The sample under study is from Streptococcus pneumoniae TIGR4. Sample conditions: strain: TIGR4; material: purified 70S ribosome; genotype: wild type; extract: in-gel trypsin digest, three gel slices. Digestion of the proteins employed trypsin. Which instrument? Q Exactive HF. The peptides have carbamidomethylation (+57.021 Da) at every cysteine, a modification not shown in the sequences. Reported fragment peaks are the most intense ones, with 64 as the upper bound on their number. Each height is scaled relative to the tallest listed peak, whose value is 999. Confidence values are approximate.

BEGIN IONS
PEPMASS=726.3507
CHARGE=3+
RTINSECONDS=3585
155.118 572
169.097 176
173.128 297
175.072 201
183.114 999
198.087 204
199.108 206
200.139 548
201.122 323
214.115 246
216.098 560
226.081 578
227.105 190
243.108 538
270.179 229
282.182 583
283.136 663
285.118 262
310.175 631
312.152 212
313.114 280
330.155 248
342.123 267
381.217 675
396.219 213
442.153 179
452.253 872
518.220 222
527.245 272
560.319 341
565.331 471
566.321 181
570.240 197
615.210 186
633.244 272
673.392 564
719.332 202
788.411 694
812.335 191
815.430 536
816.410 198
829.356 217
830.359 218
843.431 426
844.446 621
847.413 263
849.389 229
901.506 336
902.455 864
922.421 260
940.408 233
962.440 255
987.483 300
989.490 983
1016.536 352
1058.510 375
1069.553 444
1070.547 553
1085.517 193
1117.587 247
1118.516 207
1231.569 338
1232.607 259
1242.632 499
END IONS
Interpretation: SSQNTDLTVNQSSSYLAAYK
Probability correct: 0.99
Molecular formula: C92H145N25O36; Theoretical neutral mass: 2176.0284 Da; Cleavages seen: 10 of 19; Species: Streptococcus pneumoniae; Neutral mass: 2176.030 Da; Order not shown by the fragments: Q3-T5, L7-Q11, S14-Y15, Y19-K20
Fragment annotation: 989.490 is y(9), 452.253 is y(4), 902.455 is y(8), 381.217 is y(3), 310.175 is y(2), 815.430 is y(7), 565.331 is y(5), 633.244 is b(6), 285.118 is b(3)-H2O, 518.220 is b(5), 830.359 is b(8)-NH3, 829.356 is b(8)-H2O, 175.072 is b(2)